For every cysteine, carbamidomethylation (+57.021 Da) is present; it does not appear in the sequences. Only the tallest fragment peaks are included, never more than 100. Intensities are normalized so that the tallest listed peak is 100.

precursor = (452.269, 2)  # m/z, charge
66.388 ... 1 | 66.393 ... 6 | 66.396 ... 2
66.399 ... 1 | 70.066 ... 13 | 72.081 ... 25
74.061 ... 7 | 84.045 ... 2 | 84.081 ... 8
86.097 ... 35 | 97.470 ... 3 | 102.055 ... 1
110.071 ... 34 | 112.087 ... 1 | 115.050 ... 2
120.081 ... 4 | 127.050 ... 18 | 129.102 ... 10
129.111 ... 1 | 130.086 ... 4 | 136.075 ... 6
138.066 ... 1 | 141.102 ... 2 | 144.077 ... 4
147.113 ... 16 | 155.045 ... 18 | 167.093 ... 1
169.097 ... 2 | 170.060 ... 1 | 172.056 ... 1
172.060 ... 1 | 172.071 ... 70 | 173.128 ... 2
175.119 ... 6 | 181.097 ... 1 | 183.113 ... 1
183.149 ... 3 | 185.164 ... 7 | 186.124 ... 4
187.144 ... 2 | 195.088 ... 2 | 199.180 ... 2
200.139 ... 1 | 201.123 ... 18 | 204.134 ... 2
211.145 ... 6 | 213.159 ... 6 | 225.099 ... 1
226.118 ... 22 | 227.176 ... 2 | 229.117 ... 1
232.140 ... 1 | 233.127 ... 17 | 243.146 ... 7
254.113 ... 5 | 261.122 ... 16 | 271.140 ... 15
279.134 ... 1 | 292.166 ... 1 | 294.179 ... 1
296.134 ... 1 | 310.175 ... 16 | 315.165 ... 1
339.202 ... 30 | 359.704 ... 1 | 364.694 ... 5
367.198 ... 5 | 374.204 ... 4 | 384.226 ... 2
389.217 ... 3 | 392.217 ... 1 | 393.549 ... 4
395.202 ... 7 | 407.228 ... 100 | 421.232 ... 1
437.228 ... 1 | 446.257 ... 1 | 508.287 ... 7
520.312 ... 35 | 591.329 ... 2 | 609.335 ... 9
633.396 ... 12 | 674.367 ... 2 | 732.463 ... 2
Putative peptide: GNVIIPYK
Probability: 99%
Modified residues: none
Molecular formula: C43H70N10O11
Theoretical neutral mass: 902.5226 Da
Bonds covered: 6 of 7
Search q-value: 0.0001
Residues the ladder does not order: G1-N2
Fragment ions: 70.066 P immonium; 72.081 V immonium; 84.081 K-NH3 immonium; 86.097 L/I immonium; 129.102 y1-H2O; 130.086 y1-NH3; 136.075 Y immonium; 144.077 a2; 147.113 y1; 155.045 b2-NH3; 172.071 b2; 183.149 internal IP-CO; 185.164 internal VI-CO; 199.180 internal II-CO; 211.145 internal IP; 213.159 internal VI; 227.176 internal II; 233.127 internal PY-CO; 243.146 a3; 254.113 b3-NH3; 261.122 internal PY; 271.140 b3; 292.166 y2-H2O; 310.175 y2; 367.198 b4-NH3; 374.204 internal IPY; 384.226 b4; 389.217 y3-H2O; 407.228 y3; 520.312 y4; 633.396 y5; 732.463 y6
Another precursor seems to contribute: TGHSLLHTLYGR (3+, m/z 452.25): 175.119 y1; 232.140 y2; 296.134 b3; 395.202 y3; 508.287 y4; 609.335 b6

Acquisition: The sample was prepared from Mus musculus. Recorded for this sample: genotype: wild type. Enzyme used for proteolysis: trypsin. The spectra come from Q Exactive Plus, and fragmentation was by HCD.